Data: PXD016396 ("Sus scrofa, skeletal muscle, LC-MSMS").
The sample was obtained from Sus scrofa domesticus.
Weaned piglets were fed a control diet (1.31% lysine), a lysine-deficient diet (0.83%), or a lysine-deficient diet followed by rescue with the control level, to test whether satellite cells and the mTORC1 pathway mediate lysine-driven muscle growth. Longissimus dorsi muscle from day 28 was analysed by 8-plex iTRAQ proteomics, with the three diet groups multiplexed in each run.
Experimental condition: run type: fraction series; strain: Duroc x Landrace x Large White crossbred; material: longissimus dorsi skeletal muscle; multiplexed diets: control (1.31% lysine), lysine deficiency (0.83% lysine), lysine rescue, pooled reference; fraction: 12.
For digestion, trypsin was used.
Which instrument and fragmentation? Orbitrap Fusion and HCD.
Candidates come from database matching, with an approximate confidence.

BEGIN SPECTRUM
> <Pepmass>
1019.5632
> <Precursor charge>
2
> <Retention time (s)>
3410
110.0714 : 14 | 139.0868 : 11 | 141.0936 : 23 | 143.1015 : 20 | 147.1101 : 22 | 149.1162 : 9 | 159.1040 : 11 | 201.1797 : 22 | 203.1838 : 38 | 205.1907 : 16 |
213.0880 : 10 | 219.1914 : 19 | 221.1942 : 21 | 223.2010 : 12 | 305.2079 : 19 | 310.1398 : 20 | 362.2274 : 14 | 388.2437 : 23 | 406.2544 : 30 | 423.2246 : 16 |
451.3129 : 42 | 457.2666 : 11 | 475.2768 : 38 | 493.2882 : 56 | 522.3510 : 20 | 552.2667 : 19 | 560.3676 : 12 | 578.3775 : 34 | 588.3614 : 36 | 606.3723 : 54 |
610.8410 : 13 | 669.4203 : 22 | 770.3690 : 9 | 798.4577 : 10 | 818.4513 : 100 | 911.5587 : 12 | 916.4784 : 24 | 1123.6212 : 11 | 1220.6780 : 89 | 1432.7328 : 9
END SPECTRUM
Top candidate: [iTRAQ8plex]-TSLPDPPDIEFAK[iTRAQ8plex]
Chance of being right: 0.99
Molecular formula: C79[13C]14H148N20[15N]2O28; Theoretical neutral mass: 2037.1244 Da; Precursor error: -6.1 ppm; Intensity explained: 60%; Bonds covered: 9 of 12; Precursor neutral mass: 2037.112 Da
Interpreted peaks: b5 (818.4513) | y8 (1220.6780) | b2 (493.2882) | b3 (606.3723) | y1 (451.3129) | b2-H2O (475.2768) | b3-H2O (588.3614) | a3 (578.3775) | b1 (406.2544) | y3 (669.4203) | y2 (522.3510) | int PDP (310.1398) | whole tag (305.2079) | y8²⁺ (610.8410) | y7 (1123.6212) | y4 (798.4577)